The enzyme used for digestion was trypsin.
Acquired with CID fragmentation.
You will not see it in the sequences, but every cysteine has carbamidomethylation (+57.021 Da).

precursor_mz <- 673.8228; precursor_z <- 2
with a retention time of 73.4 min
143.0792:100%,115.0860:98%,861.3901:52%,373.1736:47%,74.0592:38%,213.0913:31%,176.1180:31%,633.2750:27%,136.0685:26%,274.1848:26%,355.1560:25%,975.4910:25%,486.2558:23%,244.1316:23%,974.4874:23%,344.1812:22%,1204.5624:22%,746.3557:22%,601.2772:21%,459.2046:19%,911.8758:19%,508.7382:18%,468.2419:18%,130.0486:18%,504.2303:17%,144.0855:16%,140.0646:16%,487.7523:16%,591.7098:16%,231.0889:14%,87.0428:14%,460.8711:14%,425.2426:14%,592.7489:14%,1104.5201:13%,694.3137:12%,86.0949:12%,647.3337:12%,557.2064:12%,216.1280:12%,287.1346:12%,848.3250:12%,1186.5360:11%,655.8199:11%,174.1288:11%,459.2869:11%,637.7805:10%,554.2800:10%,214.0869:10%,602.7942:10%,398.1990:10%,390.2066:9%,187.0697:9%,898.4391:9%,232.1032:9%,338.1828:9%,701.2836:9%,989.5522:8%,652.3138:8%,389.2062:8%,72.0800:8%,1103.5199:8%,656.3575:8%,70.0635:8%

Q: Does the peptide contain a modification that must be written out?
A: Yes (carbamylation on the N-terminus).

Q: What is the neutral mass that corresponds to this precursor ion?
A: The value is 1345.631 Da, the product of (m/z − 1.00728) and 2.

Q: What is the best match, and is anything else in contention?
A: (+43.01)-VTELDLEDDVR (prob. 0.90)

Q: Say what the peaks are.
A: 274.1848 y2 | 633.2750 y5 | 746.3557 y6 | 861.3901 y7 | 974.4874 y8 | 487.7523 y8++ | 1103.5199 y9 | 1204.5624 y10 | 602.7942 y10++ | 143.0792 b1 | 244.1316 b2 | 373.1736 b3 | 486.2558 b4 | 601.2772 b5 | 1186.5360 y10-H2O | 355.1560 b3-H2O | 468.2419 b4-H2O | 115.0860 a1 | 344.1812 TEL internal | 459.2046 TELD internal | 72.0800 immonium V | 74.0592 immonium T | 86.0949 immonium L/I | 975.4910 y8 isotope

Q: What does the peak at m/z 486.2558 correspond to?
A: The annotation at m/z 486.2558 is b4, which stands for the first 4 residues (VTEL), charge 1+.

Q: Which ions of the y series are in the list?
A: y2, y5, y6, y7, y8, y9 and y10.

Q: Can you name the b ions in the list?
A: b1, b2, b3, b4 and b5.